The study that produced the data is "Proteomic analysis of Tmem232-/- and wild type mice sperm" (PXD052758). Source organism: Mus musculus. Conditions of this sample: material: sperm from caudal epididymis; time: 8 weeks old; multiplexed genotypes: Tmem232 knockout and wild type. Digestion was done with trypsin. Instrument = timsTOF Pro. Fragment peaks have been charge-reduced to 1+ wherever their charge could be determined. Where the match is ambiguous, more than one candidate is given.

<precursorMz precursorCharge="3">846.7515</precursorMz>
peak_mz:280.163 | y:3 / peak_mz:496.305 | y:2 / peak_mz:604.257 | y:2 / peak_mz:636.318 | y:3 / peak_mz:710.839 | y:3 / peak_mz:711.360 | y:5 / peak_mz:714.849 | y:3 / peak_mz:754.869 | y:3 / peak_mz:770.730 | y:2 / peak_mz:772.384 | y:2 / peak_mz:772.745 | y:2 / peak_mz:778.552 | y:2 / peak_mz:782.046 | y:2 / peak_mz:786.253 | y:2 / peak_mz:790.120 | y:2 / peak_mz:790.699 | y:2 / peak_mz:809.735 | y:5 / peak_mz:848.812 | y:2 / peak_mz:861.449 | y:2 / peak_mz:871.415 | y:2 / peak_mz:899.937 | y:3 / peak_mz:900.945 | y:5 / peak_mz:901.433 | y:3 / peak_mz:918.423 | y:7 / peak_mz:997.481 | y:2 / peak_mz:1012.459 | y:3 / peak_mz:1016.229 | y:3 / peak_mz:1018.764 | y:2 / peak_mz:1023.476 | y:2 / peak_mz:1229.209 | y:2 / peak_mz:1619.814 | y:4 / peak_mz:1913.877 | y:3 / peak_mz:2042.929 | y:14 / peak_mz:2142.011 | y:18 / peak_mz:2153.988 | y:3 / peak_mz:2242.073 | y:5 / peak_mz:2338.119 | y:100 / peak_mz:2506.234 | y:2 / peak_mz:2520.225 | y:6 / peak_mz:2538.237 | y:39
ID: LSPVVEDGAELHHHVPEGWTGGSK
Posterior probability: 0.90
Calculated monoisotopic mass: 2537.2299 Da
Precursor error: +1.1 ppm
Matched intensity: 71%
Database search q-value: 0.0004
Protein's organism: Mus musculus
Precursor neutral mass: 2537.233 Da
Fragment assignments: {"2338.119": "y22", "2538.237": "p", "2142.011": "y20", "2042.929": "y19", "918.423": "y9", "899.937": "y17++", "714.849": "y13++", "280.163": "b3-H2O", "1913.877": "y18", "997.481": "b10", "496.305": "b5", "871.415": "y16++"}